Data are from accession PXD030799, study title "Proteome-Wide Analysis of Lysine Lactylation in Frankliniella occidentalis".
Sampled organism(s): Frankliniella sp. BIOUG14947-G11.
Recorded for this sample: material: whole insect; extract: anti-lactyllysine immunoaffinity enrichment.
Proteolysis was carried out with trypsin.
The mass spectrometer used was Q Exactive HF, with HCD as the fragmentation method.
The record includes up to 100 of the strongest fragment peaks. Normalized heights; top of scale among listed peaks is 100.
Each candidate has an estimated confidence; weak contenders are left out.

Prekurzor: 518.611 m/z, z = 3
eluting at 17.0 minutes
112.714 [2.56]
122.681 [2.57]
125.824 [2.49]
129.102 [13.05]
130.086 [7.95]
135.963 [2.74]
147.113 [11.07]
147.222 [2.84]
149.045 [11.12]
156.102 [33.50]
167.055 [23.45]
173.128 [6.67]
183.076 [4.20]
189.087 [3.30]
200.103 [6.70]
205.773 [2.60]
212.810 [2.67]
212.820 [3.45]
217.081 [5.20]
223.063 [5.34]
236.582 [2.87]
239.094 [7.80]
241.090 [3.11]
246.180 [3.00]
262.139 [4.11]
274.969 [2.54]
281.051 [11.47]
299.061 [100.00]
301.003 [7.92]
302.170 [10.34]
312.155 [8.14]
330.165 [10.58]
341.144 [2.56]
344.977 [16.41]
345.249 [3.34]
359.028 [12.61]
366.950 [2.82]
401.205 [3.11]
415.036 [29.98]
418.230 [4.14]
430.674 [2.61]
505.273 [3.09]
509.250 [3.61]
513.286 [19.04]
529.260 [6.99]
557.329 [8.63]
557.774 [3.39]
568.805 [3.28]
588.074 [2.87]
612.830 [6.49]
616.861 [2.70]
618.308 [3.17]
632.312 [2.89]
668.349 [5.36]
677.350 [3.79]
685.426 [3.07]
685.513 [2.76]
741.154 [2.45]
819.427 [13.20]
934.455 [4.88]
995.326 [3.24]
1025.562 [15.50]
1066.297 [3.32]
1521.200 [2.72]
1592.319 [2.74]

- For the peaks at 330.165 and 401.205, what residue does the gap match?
  Measured gap 71.040 versus residue mass 71.037: a match to alanine (A).

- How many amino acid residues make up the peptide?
  Residues: 13.

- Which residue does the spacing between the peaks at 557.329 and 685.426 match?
  Observed 128.097, residue mass 128.095, matched to lysine (K).

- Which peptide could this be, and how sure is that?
  1. K[Lactyl]EAQPNEKPDVVK (90%)

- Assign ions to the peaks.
  147.113 y(1)
246.180 y(2)
345.249 y(3)
173.128 y(3)(2+)
557.329 y(5)
685.426 y(6)
1025.562 y(9)
513.286 y(9)(2+)
612.830 y(11)(2+)
677.350 y(12)(2+)
330.165 b(2)
401.205 b(3)
529.260 b(4)
129.102 y(1)-H2O
130.086 y(1)-NH3
568.805 y(10)-NH3(2+)
668.349 y(12)-H2O(2+)
312.155 b(2)-H2O
302.170 a(2)
341.144 int. PNE

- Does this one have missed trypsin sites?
  Missed sites: 0.